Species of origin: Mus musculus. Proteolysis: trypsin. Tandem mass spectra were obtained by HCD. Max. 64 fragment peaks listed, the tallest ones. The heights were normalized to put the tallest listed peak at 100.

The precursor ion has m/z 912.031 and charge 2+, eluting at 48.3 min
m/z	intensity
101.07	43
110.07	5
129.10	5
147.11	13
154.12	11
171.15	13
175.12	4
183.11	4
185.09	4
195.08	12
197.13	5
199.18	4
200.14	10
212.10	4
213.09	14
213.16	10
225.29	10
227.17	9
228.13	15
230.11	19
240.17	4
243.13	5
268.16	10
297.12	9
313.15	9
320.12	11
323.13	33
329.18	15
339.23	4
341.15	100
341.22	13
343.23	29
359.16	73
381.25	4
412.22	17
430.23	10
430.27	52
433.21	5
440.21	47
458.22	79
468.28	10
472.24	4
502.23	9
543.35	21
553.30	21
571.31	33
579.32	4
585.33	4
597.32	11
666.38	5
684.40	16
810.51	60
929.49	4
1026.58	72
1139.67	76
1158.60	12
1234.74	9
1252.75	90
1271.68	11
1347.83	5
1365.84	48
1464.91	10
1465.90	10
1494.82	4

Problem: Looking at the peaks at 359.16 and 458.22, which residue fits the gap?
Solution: The residue matching the gap of 99.06 is valine (V), residue mass 99.07.

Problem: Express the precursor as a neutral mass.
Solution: 1822.047 Da [(m/z − 1.00728) × 2].

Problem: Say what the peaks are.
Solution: 341.15 (b3-H2O), 1252.75 (y12), 458.22 (b4), 1139.67 (y11), 359.16 (b3), 1026.58 (y10), 810.51 (y8), 430.27 (y4), 1365.84 (y13), 440.21 (b4-H2O), 101.07 (immonium Q), 571.31 (b5), 343.23 (y3), 543.35 (y5), 553.30 (b5-H2O), 230.11 (internal-TQ), 684.40 (b6), 329.18 (internal-TQV), 228.13 (internal-QV), 213.09 (b2-H2O), 147.11 (y1), 341.22 (internal-QVI), 268.16 (internal-PGI), 200.14 (internal-QV-CO), 213.16 (internal-VI), 1465.90 (y14 13C), 430.23 (a4), 468.28 (internal-PGIIS), 1464.91 (y14), 227.17 (internal-IL), 1234.74 (y12-H2O), 197.13 (internal-PV), 129.10 (y1-H2O), 1347.83 (y13-H2O), 666.38 (b6-H2O), 199.18 (internal-IL-CO), 381.25 (internal-PGII), 212.10 (internal-TQ-H2O), 185.09 (internal-SP)

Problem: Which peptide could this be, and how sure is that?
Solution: ETQVILLDTPGIISPVK
Assignment confidence: secure

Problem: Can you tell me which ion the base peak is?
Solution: m/z 341.15 is identified as b3-H2O, representing the first 3 residues (ETQ), charge 1+ after loss of water.

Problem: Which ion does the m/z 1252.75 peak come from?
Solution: m/z 1252.75 is due to y12, that is, the last 12 residues (LLDTPGIISPVK), charge 1+.

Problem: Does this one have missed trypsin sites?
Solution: No missed sites.